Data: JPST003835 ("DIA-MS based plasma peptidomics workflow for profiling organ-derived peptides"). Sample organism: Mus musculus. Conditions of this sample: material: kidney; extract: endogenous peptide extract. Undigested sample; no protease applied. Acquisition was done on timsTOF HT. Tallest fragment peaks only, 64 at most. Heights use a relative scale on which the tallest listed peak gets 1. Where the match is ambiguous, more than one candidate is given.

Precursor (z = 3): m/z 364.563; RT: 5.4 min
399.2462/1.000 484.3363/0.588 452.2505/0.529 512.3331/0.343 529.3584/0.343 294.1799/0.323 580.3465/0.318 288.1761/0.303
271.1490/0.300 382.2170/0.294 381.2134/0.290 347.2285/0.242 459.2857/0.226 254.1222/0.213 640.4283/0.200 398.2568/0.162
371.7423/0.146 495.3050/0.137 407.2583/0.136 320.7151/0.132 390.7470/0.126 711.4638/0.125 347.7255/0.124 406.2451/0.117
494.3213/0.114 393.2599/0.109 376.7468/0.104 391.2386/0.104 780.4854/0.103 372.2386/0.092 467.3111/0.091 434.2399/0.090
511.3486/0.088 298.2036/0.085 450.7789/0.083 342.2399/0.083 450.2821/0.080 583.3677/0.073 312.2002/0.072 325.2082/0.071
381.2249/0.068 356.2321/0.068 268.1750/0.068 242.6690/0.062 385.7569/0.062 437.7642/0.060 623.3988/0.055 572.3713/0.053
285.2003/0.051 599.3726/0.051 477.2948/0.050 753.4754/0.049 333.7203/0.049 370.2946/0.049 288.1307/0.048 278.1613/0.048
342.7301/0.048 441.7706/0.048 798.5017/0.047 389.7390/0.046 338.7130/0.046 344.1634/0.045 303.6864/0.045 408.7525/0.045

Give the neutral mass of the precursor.
1090.667 Da, from (m/z − 1.00728) × 3.

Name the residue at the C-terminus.
It is lysine (K).

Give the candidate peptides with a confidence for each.
NRKIKASFK (99%)

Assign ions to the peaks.
294.1799 is y(2) | 381.2134 is y(3) | 452.2505 is y(4) | 580.3465 is y(5) | 271.1490 is b(2) | 399.2462 is b(3) | 512.3331 is b(4) | 640.4283 is b(5) | 320.7151 is b(5)(2+) | 711.4638 is b(6) | 356.2321 is b(6)(2+) | 798.5017 is b(7) | 434.2399 is y(4)-H2O | 254.1222 is b(2)-NH3 | 382.2170 is b(3)-NH3 | 494.3213 is b(4)-H2O | 495.3050 is b(4)-NH3 | 623.3988 is b(5)-NH3 | 312.2002 is b(5)-NH3(2+) | 347.2285 is b(6)-H2O(2+) | 347.7255 is b(6)-NH3(2+) | 780.4854 is b(7)-H2O | 390.7470 is b(7)-H2O(2+) | 391.2386 is b(7)-NH3(2+) | 484.3363 is a(4)

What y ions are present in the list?
y2, y3, y4 and y5.